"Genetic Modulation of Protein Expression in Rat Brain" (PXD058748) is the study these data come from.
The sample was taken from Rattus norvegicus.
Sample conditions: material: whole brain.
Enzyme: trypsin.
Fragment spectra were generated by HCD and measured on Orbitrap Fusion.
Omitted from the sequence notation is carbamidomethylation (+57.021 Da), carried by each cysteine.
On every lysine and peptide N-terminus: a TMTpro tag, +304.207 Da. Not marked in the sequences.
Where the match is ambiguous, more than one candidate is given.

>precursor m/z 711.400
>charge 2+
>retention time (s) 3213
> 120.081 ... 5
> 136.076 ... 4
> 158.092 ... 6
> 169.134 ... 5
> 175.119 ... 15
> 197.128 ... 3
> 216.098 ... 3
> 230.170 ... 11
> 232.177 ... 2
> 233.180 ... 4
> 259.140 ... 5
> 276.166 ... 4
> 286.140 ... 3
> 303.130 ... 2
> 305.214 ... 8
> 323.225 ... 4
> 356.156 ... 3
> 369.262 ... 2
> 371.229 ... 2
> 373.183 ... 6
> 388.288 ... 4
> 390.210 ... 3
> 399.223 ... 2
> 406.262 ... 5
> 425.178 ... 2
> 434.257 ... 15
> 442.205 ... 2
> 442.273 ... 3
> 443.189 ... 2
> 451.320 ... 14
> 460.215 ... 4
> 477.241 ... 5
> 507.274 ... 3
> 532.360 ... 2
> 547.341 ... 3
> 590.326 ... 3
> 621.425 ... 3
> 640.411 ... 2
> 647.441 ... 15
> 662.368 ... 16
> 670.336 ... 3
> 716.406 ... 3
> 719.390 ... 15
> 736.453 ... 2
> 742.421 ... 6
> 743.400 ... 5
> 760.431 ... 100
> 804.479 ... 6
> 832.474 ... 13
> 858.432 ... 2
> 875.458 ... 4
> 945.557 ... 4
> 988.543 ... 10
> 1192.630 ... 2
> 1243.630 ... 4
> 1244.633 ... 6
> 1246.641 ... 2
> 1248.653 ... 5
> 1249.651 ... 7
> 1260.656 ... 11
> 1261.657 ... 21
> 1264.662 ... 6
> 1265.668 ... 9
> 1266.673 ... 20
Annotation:
| m/z | ion |
|---|---|
| 175.12 | y1 |
| 276.17 | y2 |
| 390.21 | y3 |
| 477.24 | y4 |
| 590.33 | y5 |
| 760.43 | y7 |
| 875.46 | y8 |
| 988.54 | y9 |
| 434.26 | b1 |
| 547.34 | b2 |
| 662.37 | b3 |
| 719.39 | b4 |
| 832.47 | b5 |
| 945.56 | b6 |
| 158.09 | y1-NH3 |
| 259.14 | y2-NH3 |
| 373.18 | y3-NH3 |
| 460.22 | y4-NH3 |
| 742.42 | y7-H2O |
| 743.40 | y7-NH3 |
| 858.43 | y8-NH3 |
| 406.26 | a1 |
| 804.48 | a5 |
| 216.10 | internal NT |
| 286.14 | internal LDG |
| 303.13 | internal SNT |
| 371.23 | internal GLLS |
| 399.22 | internal LDGL |
| 305.21 | tag ion |
Candidate sequences:
1. ELDGLLSNTR	secure, 99%
Modified residues: only the fixed ones
Chemical formula: C54[13C]7H105N15[15N]2O21
Calculated monoisotopic mass: 1420.7846 Da
Bonds covered: 9 of 9
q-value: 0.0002
Species: Rattus norvegicus
Neutral mass: 1420.785 Da
Order taken from the database: none